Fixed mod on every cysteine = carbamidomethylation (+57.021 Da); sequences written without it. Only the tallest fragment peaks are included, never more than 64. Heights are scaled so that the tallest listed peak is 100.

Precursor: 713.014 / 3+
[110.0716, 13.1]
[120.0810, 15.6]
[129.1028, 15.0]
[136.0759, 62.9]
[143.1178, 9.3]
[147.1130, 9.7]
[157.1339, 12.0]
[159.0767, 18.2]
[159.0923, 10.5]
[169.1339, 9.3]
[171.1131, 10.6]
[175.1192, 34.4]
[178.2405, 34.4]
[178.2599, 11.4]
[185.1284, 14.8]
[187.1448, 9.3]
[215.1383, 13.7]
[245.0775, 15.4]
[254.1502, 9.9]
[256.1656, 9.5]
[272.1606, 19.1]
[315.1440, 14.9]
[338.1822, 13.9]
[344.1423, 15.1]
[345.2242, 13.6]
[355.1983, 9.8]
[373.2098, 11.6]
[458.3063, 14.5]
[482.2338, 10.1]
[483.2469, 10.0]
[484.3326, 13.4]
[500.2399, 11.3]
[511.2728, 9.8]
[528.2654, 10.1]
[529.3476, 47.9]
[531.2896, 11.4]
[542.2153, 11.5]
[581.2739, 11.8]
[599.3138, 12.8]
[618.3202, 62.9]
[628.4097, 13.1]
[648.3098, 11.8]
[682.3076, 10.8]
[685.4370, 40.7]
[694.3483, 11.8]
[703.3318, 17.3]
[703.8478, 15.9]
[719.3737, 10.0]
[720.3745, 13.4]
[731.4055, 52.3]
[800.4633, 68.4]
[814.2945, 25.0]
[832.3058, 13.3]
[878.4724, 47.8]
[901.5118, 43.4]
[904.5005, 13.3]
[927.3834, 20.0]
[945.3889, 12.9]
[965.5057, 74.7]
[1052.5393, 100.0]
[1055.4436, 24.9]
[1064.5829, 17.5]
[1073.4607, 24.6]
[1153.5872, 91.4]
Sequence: EESFSHDLQYTDGVALIGR
ID confidence: 0.99
Modified residues: none
Calculated mass: 2136.0124 Da
Intensity explained: 35%
Measured neutral mass: 2136.020 Da
Fragment assignments: immonium H at 110.07; immonium F at 120.08; immonium Y at 136.08; y1 at 175.12; y3 at 345.22; y4 at 458.31; y5 at 529.35; y6 at 628.41; y7 at 685.44; y8 at 800.46; b7-H2O at 814.29; b7 at 832.31; y9 at 901.51; b8-H2O at 927.38; b8 at 945.39; b9-H2O at 1055.44; y10 at 1064.58; b9 at 1073.46
Further peaks fit a co-eluting peptide: TGLTSSFLSQVER/2 at m/z 712.87, with b2 at 159.08; b3 at 272.16; b4 at 373.21; y4 at 531.29; y5 at 618.32; y6 at 731.41; y7 at 878.47; y8 at 965.51; y9 at 1052.54; y10 at 1153.59

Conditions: The sample under study is from Moorella thermoacetica ATCC 39073. Recorded for this sample: strain: ATCC 39073. enzyme=trypsin. Acquired on Orbitrap Fusion Lumos with HCD.